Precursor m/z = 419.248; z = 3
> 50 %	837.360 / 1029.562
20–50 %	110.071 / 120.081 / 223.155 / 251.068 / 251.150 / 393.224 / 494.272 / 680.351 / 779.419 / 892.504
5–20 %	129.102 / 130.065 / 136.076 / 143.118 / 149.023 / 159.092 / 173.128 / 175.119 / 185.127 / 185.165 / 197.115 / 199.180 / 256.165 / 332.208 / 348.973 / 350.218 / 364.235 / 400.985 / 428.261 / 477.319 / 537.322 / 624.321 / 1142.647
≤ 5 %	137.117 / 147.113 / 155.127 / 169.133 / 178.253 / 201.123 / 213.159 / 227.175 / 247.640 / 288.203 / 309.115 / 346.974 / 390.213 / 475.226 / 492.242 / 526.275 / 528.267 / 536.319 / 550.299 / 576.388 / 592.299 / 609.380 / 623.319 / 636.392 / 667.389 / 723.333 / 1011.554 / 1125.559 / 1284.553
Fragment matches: 185.13 is y1, 256.17 is y2, 393.22 is y3, 197.12 is y3(2+), 494.27 is y4, 247.64 is y4(2+), 680.35 is y5, 779.42 is y6, 390.21 is y6(2+), 892.50 is y7, 1029.56 is y8, 1142.65 is y9, 227.18 is b2, 364.24 is b3, 477.32 is b4, 576.39 is b5, 1011.55 is y8-H2O, 199.18 is a2, 185.17 is internal LV-CO, 213.16 is internal LV, 223.16 is internal LH-CO, 251.15 is internal LH, 350.22 is internal HLV, 110.07 is imm H, 159.09 is imm W
Possible identities:
  LLHLVWTHAR[Label:13C(6)15N(4)]	confident
Modifications: a heavy SILAC label on R10
Chemical formula: C53[13C]6H92N14[15N]4O12
Monoisotopic mass: 1254.7225 Da
Intensity explained: 63%
Cleavages seen: 9 of 9
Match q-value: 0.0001
Taxon: Homo sapiens
Order taken from the database: none

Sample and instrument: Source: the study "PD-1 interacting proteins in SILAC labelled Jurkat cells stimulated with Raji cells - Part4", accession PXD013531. Origin (species): Homo sapiens. Enzymatic digestion was performed using trypsin. MS/MS acquired on Orbitrap Fusion Lumos. Fragment peaks have been charge-reduced to 1+ wherever their charge could be determined.